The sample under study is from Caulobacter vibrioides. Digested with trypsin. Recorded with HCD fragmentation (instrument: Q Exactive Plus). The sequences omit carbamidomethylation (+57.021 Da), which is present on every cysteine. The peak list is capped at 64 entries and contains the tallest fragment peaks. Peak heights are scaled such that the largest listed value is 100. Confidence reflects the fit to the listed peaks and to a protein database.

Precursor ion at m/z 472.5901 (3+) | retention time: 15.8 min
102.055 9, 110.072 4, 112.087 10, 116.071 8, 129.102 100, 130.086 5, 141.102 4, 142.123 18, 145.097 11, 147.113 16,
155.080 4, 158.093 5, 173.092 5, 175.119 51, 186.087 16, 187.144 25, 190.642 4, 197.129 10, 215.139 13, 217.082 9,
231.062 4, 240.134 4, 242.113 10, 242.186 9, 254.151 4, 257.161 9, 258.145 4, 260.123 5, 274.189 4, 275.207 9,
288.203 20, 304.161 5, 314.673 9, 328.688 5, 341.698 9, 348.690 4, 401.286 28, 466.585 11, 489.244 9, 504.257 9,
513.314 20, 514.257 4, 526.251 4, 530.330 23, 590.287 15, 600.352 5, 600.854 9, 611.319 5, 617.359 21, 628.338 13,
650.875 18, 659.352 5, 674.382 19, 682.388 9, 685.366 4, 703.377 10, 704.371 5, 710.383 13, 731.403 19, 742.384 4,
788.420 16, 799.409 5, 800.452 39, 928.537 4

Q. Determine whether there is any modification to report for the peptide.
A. No, none.

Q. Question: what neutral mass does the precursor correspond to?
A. (m/z − 1.00728) × 3 = 1414.748 Da.

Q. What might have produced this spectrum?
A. RKLDDGGGSELIR
Match probability: 99%

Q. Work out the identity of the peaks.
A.
175.119,y1
288.203,y2
401.286,y3
530.330,y4
617.359,y5
674.382,y6
731.403,y7
788.420,y8
513.314,b4
257.161,b4 2+
628.338,b5
314.673,b5 2+
685.366,b6
742.384,b7
799.409,b8
158.093,y1-NH3
328.688,y6-H2O 2+
190.642,b3-H2O 2+
611.319,b5-NH3
466.585,precursor-H2O 3+
102.055,E immonium
112.087,R-NH3 immonium
Likely also present: LERDPVITQADR, charge 3, m/z 471.59; its peaks: y4 489.244, y5 590.287, y6 703.377, b6 710.383